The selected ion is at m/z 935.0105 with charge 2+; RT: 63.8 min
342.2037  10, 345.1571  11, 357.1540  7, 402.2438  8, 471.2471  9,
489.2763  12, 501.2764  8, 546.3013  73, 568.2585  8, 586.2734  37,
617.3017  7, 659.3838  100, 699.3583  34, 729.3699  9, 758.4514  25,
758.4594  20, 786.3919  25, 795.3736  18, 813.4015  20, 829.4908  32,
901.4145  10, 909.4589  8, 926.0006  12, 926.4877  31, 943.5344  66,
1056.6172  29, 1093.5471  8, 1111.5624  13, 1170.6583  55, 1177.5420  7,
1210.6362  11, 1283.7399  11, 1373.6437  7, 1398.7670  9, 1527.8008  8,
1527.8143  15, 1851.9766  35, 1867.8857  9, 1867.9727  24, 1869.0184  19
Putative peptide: DLIEDLNLNAVLGSNIR 99%
Modifications: none | Chemical formula: C80H137N23O28 | Theoretical neutral mass: 1868.0003 Da | Precursor mass error: +3.3 ppm | Intensity explained: 76% | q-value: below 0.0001 | Species: Chryseobacterium nematophagum | Neutral mass: 1868.006 Da
Labelled peaks:
  659.3838 y6
  546.3013 y5
  943.5344 y9
  1170.6583 y11
  586.2734 b5
  699.3583 b6
  829.4908 y8
  926.4877 b8
  1056.6172 y10
  758.4514 y7
  813.4015 b7
  1869.0184 precursor
  1527.8143 y14
  1111.5624 b10
  489.2763 y4
  926.0006 precursor-H2O++
  1210.6362 b11
  1283.7399 y12
  342.2037 b3
  471.2471 b4
  1398.7670 y13
  402.2438 y3
  568.2585 b5-H2O
  1093.5471 b10-H2O
  909.4589 b8-NH3

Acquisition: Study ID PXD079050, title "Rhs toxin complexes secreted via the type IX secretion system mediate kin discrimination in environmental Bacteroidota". Material from Chryseobacterium nematophagum was analysed. The sample: material: culture supernatant (secreted proteins); time: overnight culture; extract: TCA precipitation. Cleaved with trypsin. Instrument = timsTOF HT.